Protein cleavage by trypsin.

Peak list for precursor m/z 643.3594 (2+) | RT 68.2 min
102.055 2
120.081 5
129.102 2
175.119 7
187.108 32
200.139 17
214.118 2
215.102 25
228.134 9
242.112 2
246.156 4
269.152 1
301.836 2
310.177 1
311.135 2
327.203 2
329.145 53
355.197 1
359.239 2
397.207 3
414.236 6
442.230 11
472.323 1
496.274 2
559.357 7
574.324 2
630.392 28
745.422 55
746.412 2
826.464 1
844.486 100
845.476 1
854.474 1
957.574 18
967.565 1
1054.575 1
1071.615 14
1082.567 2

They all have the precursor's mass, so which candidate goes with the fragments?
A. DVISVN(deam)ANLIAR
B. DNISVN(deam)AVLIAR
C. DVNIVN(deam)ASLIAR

Which one? C, DVNIVN(deam)ASLIAR.

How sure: firm
Assignments: 175.119: y1; 187.108: a2; 200.139: int NI-CO; 214.118: int VN; 215.102: b2; 228.134: int NI; 246.156: y2; 311.135: b3-H2O; 327.203: int VNI; 329.145: b3; 359.239: y3; 414.236: y8-NH3^2; 442.230: b4; 472.323: y4; 559.357: y5; 630.392: y6; 745.422: y7; 844.486: y8; 957.574: y9; 1071.615: y10